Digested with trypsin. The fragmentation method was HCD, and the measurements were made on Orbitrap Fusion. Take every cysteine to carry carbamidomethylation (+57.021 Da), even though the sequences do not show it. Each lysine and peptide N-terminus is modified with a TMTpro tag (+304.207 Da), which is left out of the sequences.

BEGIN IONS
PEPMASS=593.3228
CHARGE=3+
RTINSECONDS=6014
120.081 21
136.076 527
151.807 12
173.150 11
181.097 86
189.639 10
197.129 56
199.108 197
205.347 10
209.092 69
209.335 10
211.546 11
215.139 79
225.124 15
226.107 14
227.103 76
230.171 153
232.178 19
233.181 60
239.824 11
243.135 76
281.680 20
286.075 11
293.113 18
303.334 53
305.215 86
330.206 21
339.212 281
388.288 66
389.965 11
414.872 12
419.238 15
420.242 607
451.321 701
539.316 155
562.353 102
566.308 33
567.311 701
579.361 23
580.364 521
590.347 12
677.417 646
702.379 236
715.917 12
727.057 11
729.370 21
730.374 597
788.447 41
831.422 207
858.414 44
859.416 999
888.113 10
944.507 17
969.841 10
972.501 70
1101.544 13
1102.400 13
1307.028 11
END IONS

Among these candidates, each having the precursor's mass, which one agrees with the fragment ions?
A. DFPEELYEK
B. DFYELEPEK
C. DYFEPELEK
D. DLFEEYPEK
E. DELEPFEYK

Select B (DFYELEPEK). Matched b and y fragment ions: 4 for A, 10 for B, 5 for C, 6 for D and 2 for E.

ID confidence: 99%
Peak labels:
859.416 → b4
567.311 → b2
451.321 → y1
677.417 → y3
420.242 → b1
730.374 → b3
136.076 → imm(Y)
580.364 → y2
339.212 → y3(2+)
702.379 → a3
831.422 → a4
199.108 → int(EP-CO)
539.316 → a2
562.353 → y2-H2O
305.215 → whole tag
215.139 → int(EL-CO)
227.103 → int(EP)
243.135 → int(EL)
972.501 → b5
209.092 → int(EP-H2O)
788.447 → y4-H2O
330.206 → y3-H2O(2+)
120.081 → imm(F)
281.680 → y2-H2O(2+)
293.113 → int(YE)
944.507 → a5
225.124 → int(EL-H2O)
1101.544 → b6